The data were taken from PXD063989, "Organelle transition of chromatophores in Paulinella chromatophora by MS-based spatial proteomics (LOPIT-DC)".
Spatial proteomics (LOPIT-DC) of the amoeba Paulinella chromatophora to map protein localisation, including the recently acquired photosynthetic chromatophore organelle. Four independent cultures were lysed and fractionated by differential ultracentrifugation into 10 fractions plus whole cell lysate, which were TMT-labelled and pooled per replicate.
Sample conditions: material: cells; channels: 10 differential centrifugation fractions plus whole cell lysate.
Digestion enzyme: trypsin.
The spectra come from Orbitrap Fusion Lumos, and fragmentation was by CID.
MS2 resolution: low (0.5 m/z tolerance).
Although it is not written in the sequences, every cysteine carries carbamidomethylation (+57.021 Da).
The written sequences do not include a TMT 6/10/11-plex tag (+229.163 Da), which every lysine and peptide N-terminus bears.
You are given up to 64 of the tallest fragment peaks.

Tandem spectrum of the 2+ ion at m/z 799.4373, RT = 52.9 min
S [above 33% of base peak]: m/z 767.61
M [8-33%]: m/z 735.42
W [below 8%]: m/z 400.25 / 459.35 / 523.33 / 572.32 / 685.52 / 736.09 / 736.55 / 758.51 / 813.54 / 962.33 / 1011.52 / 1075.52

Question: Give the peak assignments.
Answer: y2+ = 523.33, b2+ = 400.25, b4+ = 572.32, b5+ = 685.52, b6+ = 813.54, b8+ = 1075.52

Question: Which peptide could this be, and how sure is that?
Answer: GITALQM[Oxidation]DM[Oxidation]K - 0.99

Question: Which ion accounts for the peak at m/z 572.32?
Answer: m/z 572.32, ion b4+, the first 4 residues (GITA), charge 1+.

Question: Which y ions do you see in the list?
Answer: y2.

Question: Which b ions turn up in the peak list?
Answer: b2, b4, b5, b6 and b8.

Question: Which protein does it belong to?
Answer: polyribonucleotide nucleotidyltransferase (pnp, B1X3J9), residues 510 to 519; number of other genes with the same peptide: 1.